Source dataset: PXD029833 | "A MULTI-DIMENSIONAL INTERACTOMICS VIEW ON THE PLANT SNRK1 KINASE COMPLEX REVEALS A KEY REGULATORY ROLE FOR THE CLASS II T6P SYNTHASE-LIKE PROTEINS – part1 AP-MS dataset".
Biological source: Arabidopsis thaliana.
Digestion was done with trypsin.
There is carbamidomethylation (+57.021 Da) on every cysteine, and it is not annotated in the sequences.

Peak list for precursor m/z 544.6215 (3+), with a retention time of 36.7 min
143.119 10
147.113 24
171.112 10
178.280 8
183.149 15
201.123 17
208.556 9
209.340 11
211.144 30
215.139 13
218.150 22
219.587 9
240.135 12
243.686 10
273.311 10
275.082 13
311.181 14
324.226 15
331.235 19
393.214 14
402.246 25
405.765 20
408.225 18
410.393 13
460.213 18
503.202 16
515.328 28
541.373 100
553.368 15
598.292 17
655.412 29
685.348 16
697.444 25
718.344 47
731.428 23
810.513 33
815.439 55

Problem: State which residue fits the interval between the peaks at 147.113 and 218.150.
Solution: Taking the difference yields 71.037, in agreement with alanine (A), residue mass 71.037.

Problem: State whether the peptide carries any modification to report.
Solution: No, nothing to report.

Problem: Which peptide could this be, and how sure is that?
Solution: MKELESVCNPIIAK
Est. probability: 99%
Runners-up: n/a

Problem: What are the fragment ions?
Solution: 147.113 y1, 183.149 PI-CO internal, 201.123 y2-NH3, 211.144 PI internal, 218.150 y2, 275.082 CN internal, 324.226 PII internal, 331.235 y3, 408.225 y7(2+), 541.373 y5, 655.412 y6, 718.344 b6, 815.439 y7

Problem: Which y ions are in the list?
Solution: y1, y2, y3, y5, y6 and y7.

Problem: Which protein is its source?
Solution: Heat shock 70 kDa protein 2 (HSP70-2, P22954), residues 602 to 615.